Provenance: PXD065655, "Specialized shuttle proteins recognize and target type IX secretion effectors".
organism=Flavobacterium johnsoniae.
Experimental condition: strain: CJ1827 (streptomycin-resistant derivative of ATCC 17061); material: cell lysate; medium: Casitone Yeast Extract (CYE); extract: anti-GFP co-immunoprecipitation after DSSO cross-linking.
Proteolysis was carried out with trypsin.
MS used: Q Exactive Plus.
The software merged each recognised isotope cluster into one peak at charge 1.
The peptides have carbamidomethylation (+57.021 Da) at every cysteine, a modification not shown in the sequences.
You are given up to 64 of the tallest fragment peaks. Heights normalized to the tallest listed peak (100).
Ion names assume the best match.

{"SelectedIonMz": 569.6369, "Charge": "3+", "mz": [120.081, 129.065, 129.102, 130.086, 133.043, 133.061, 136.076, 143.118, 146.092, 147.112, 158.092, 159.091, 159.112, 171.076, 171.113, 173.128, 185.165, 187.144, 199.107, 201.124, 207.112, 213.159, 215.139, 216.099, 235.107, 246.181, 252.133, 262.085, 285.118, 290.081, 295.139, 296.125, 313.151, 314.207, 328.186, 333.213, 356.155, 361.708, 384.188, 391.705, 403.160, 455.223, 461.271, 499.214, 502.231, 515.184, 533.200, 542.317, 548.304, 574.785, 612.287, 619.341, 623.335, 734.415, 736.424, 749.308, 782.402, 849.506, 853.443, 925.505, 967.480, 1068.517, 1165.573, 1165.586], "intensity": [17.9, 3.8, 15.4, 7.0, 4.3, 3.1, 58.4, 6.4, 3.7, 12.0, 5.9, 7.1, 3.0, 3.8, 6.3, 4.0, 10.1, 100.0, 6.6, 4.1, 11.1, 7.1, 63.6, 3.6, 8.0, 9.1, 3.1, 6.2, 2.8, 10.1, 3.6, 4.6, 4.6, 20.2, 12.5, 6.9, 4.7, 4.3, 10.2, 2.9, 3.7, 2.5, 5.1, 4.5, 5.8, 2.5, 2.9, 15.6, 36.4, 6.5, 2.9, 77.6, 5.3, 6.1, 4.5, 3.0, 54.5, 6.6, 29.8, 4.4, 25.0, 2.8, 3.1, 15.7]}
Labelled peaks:
y1-H2O+ 129.102
y1-NH3+ 130.086
Y immonium 136.076
y1+ 147.112
int PT-CO 171.113
int LV-CO 185.165
a2+ 187.144
int PT 199.107
int AY-CO 207.112
int LV 213.159
b2+ 215.139
int TN 216.099
int AY 235.107
y2+ 246.181
int PTN-H2O 295.139
int PTN 313.151
b3+ 314.207
int VLD 328.186
y3+ 333.213
int PTNA 384.188
y7++ 391.705
y4+ 461.271
b5+ 542.317
y5+ 548.304
y11-NH3++ 574.785
y6+ 619.341
y7+ 782.402
y8+ 853.443
b9+ 925.505
y9+ 967.480
y10+ 1068.517
y11+ 1165.586
Top candidate: TLVLDPTNAYASQSVK
Probability: 0.99
Alternative assignments: none
Calculated mass: 1705.8887 Da | Error: +0.1 ppm | Backbone bonds with an ion: 13 of 15 | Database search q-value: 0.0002 | Measured neutral mass: 1705.889 Da